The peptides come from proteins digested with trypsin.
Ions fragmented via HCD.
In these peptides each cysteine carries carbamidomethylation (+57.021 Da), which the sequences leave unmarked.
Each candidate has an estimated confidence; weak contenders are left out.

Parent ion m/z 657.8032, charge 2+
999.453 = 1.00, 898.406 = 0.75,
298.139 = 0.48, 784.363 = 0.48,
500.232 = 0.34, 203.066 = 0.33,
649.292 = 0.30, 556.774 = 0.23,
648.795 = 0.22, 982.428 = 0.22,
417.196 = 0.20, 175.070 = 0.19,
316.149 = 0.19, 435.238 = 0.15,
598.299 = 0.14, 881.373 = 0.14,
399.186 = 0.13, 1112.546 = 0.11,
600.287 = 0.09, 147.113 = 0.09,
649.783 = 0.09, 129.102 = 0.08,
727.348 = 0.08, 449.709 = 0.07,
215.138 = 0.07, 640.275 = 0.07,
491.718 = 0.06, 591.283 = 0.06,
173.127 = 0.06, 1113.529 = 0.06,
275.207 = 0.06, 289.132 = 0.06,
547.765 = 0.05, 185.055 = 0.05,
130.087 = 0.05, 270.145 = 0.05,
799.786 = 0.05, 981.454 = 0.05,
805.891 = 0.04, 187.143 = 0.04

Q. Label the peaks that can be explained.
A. 129.10 = y1-H2O | 130.09 = y1-NH3 | 147.11 = y1 | 175.07 = a2 | 185.06 = b2-H2O | 187.14 = internal-LT-CO | 203.07 = b2 | 215.14 = internal-LT | 275.21 = y2 | 289.13 = internal-CK | 298.14 = b3-H2O | 316.15 = b3 | 399.19 = b4-H2O | 417.20 = b4 | 435.24 = y3 | 449.71 = y7++ | 491.72 = y8-NH3++ | 500.23 = y8++ | 547.77 = y9-H2O++ | 556.77 = y9++ | 591.28 = y10-H2O++ | 598.30 = y4 | 600.29 = y10++ | 648.80 = parent-H2O++ | 649.29 = parent-NH3++ | 727.35 = y5 | 784.36 = y6 | 881.37 = y7-NH3 | 898.41 = y7 | 982.43 = y8-NH3 | 999.45 = y8 | 1112.55 = y9

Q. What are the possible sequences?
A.
1. DSLTNGEYCKK (secure, 99%)